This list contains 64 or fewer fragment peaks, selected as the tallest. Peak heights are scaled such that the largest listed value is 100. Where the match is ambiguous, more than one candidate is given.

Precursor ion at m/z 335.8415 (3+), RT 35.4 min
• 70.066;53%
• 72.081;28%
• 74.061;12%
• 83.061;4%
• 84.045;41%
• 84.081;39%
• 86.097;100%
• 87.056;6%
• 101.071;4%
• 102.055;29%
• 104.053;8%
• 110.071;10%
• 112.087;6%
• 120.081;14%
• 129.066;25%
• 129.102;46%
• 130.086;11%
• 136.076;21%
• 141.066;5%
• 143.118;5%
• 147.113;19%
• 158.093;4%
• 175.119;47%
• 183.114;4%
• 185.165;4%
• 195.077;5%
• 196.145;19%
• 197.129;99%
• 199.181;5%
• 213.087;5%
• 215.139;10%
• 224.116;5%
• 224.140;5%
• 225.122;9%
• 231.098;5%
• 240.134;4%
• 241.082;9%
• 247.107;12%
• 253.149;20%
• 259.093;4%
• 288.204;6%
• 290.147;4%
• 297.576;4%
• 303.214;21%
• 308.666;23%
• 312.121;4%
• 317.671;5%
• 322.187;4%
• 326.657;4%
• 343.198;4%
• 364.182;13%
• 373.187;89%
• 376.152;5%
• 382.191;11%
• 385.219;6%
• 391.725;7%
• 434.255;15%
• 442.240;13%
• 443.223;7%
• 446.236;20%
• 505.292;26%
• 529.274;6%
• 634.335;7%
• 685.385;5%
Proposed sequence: EIEEAMKR
Confidence in the match: 99%
Could also be: none in contention
PTMs: none
Molecular formula: C41H72N12O15S
Theoretical neutral mass: 1004.4961 Da
Share of listed intensity explained: 48%
Bond coverage: 6 of 7
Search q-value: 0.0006
Protein match: Serine/arginine-rich splicing factor 11 (SRSF11, Q05519)
Precursor neutral mass: 1004.503 Da
Annotated peaks:
175.119 → y1 +R
303.214 → y2 +K
434.255 → y3 +M
505.292 → y4 +A
253.149 → y4(2+)
634.335 → y5 +E
317.671 → y5(2+)
382.191 → y6(2+) +E
158.093 → y1-NH3
308.666 → y5-H2O(2+)
373.187 → y6-H2O(2+)
225.122 → b2-H2O
102.055 → a1
215.139 → a2
84.045 → imm E-H2O
84.081 → imm K-NH3
86.097 → imm L/I
104.053 → imm M
112.087 → imm R-NH3

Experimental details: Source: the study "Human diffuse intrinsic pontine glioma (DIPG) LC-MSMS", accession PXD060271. Derived from Homo sapiens. Sample conditions: material: cells; extract: anti-Flag immunoprecipitation. Protease used: trypsin. The fragmentation method was HCD, and the measurements were made on Q Exactive HF.